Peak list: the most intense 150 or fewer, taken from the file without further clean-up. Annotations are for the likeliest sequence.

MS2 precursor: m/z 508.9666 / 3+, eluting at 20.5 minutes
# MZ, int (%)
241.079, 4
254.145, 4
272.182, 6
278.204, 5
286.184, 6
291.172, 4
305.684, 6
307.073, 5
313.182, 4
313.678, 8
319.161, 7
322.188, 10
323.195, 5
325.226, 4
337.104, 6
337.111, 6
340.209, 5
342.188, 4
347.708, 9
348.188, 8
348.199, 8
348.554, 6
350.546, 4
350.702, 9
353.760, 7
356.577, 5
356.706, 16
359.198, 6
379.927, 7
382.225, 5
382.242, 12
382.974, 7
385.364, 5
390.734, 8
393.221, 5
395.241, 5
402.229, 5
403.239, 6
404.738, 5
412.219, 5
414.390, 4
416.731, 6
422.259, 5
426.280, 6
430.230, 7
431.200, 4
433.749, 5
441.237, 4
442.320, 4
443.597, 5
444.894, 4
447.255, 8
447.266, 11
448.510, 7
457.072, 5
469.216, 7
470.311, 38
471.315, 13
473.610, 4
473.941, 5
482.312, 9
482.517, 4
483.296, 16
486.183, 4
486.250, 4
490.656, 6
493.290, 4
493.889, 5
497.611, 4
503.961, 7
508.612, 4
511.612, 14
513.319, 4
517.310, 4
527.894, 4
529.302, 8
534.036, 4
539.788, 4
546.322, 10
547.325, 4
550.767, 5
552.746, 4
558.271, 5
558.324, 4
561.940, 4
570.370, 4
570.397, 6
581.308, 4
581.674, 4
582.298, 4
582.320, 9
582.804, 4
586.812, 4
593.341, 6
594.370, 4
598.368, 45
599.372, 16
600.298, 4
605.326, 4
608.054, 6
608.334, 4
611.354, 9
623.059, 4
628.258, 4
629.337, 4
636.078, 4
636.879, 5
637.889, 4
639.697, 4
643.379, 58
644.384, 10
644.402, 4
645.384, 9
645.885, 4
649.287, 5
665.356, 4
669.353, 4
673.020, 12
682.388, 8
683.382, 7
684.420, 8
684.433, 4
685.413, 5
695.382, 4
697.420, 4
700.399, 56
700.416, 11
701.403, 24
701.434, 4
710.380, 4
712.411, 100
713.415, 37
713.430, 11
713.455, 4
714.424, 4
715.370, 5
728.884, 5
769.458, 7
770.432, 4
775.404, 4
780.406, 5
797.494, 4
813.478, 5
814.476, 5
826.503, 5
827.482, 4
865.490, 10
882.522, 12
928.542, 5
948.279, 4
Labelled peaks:
319.161  y_3 +TQA
447.255  y_4 +K
546.322  y_5 +V
643.379  y_6 +P
322.188  y_6(2+)
700.399  y_7 +G
350.702  y_7(2+)
813.478  y_8 +L
470.311  b_4
598.368  b_5 +Q
712.411  b_6 +N
356.706  b_6(2+)
882.522  b_8 +LG
430.230  y_4-NH3
529.302  y_5-NH3
313.182  y_6-H2O(2+)
313.678  y_6-NH3(2+)
682.388  y_7-H2O
683.382  y_7-NH3
342.188  y_7-NH3(2+)
291.172  b_5-NH3(2+)
695.382  b_6-NH3
347.708  b_6-H2O(2+)
348.199  b_6-NH3(2+)
404.738  b_7-NH3(2+)
865.490  b_8-NH3
570.370  a_5
325.226  int. PVK
382.242  int. GPVK
471.315  b_4 M+1
547.325  y_5 M+1
599.372  b_5 M+1
644.384  y_6 M+1
701.403  y_7 M+1
713.415  b_6 M+1
714.424  b_6 M+2
814.476  y_8 M+1
Possible peptides:
* SRLIQNLGPVKTQA (confidence 99%)
Mods: none
Formula: C66H117N21O20
Monoisotopic mass: 1523.8784 Da
Precursor mass error: -0.3 ppm
Backbone bonds with an ion: 8 of 13
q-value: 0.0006
Protein's organism: Mus musculus
Neutral mass: 1523.878 Da
Order not fixed by the main ion series: S1-I4, T12-A14

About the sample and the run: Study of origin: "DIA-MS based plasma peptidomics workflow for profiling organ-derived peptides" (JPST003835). The sample derives from Mus musculus. Sample conditions: material: cerebellum; extract: endogenous peptide extract. Keep in mind that nobody digested this sample with a protease before measuring it. Analysis was carried out on timsTOF HT.